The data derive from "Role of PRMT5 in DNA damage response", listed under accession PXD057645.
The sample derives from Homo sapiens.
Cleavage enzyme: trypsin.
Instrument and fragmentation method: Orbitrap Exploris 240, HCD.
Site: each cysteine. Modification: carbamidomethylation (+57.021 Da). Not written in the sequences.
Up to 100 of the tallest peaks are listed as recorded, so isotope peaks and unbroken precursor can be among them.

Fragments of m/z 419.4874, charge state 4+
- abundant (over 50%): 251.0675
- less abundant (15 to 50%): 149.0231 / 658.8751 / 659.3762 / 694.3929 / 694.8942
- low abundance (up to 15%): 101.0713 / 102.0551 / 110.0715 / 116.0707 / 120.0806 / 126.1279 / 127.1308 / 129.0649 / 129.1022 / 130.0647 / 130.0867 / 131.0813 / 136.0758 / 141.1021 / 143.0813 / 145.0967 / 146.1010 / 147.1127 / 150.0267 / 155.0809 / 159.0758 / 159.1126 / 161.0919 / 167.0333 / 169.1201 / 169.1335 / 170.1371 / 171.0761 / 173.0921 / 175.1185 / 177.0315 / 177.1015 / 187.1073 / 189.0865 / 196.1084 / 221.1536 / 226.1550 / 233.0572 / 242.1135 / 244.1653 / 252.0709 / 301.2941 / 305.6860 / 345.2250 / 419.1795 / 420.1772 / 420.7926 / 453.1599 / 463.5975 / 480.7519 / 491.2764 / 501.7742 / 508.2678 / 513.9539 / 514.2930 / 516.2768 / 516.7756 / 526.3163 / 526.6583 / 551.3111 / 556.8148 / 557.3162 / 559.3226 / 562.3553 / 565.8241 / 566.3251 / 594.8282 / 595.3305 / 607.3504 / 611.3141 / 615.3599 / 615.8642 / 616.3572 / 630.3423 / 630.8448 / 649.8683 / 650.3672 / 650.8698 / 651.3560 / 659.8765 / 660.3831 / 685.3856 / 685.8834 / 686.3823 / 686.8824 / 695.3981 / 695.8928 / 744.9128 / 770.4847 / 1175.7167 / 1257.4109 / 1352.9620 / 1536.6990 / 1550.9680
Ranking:
1. VSTASVGRFQERLPK (prob. 0.99)
Modified residues: none; Calculated mass: 1673.9213 Da; Precursor error: -0.5 ppm; Explained intensity: 40%; Bond coverage: 7 of 14; Protein match: Ribosome biogenesis regulatory protein homolog (RRS1, Q15050); Species: Homo sapiens; Precursor neutral mass: 1673.920 Da
Peak identities:
y_11^2	658.8751
y_12^2	694.3929
y_11^2 isotope	659.3762
y_12^2 isotope	694.8942
y_12^2 2nd isotope	695.3981
y_11^2 2nd isotope	659.8765
y_9^2	565.8241
a_2	159.1126
y_10^2	615.3599
y_1-H2O	129.1022
y_12-NH3^2	685.8834
y_9^2 isotope	566.3251
y_10^2 isotope	615.8642
y_11-NH3^2	650.3672
y_11^2 3rd isotope	660.3831
y_11-NH3^2 isotope	650.8698
immonium F	120.0806
y_2	244.1653
y_12-NH3^2 isotope	686.3823
b_2	187.1073
y_12-H2O^2	685.3856
y_11-H2O^2	649.8683
y_1	147.1127
y_9-NH3^2	557.3162
y_13^2	744.9128
y_1-NH3	130.0867
immonium Q	101.0713
y_9-H2O^2	556.8148
y_2-H2O	226.1550
y_12-NH3^2 2nd isotope	686.8824
b_10-H2O^2	508.2678
immonium E	102.0551